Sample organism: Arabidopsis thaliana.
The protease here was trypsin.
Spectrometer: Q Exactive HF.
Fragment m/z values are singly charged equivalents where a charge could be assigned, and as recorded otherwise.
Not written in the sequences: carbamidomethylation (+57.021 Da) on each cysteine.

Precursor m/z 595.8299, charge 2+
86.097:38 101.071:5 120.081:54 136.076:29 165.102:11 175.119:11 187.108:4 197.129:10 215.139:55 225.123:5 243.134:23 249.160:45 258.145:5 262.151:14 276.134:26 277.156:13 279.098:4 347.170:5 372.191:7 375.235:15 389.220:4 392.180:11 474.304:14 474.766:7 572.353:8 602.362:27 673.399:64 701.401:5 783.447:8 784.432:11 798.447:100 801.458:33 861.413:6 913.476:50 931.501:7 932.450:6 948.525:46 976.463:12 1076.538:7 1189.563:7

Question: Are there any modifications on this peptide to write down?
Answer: None.

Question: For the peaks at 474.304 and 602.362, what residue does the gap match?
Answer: The gap equals 128.058 and corresponds to glutamine (Q), which has a residue mass of 128.059.

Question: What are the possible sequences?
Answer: EIFQAQVISR (99%)

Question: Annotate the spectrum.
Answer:
  86.097 immonium L/I
  101.071 immonium Q
  120.081 immonium F
  175.119 y1
  215.139 a2
  225.123 b2-H2O
  243.134 b2
  262.151 y2
  276.134 int FQ
  347.170 int FQA
  372.191 b3-H2O
  375.235 y3
  389.220 int IFQ
  474.304 y4
  474.766 y8^2
  602.362 y5
  673.399 y6
  783.447 y7-H2O
  784.432 y7-NH3
  801.458 y7
  931.501 y8-NH3
  948.525 y8

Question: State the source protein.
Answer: Eukaryotic translation initiation factor 3 subunit A (TIF3A1, Q9LD55), residues 751 to 760 (not unique: other genes encoding it, 3).

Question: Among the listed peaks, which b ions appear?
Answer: b2.

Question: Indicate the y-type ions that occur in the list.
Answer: y1, y2, y3, y4, y5, y6, y7 and y8.

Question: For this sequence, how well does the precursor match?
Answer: The calculated m/z is 595.8300, so the error is -0.2 ppm.